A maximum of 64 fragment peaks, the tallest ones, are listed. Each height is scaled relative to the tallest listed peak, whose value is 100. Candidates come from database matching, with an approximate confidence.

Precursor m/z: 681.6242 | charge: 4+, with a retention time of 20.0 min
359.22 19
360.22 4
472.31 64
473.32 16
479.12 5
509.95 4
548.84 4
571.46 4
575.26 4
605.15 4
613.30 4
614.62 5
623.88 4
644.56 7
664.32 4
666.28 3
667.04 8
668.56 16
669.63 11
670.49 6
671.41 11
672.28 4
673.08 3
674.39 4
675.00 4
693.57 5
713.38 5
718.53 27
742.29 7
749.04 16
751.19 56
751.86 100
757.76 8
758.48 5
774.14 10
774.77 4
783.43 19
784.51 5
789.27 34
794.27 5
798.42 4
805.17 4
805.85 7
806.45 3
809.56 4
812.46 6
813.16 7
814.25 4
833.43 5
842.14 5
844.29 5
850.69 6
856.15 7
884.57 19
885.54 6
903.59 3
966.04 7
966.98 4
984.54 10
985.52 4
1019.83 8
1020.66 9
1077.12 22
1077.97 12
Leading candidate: ANLDPTKDGIAIESPKGPYANVIAIR, 0.99
Monoisotopic mass: 2722.4654 Da | Mass error: +0.8 ppm | Matched intensity: 49% | Backbone bonds with an ion: 8 of 25 | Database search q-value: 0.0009 | Source protein: Lipoprotein (metQ_2, A0A2P4RIX0) | Neutral mass: 2722.468 Da | Residues the ladder does not order: A1-I12, P15-Y19, A24-R26
Ions assigned:
359.22: y(3)
472.31: y(4)
571.46: y(5)
693.57: y(13)^2
757.76: y(14)^2
713.38: b(14)^2
984.54: b(19)^2
1019.83: b(20)^2
1077.12: b(21)^2
718.53: b(21)^3
751.86: b(22)^3
789.27: b(23)^3
749.04: y(14)-H2O^2
360.22: y(3) M+1
473.32: y(4) M+1

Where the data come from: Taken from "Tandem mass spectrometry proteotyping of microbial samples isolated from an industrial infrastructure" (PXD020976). Proteins were proteolysed with trypsin. Data were collected on LTQ Orbitrap. Expect fragment mass errors of up to 0.5 m/z.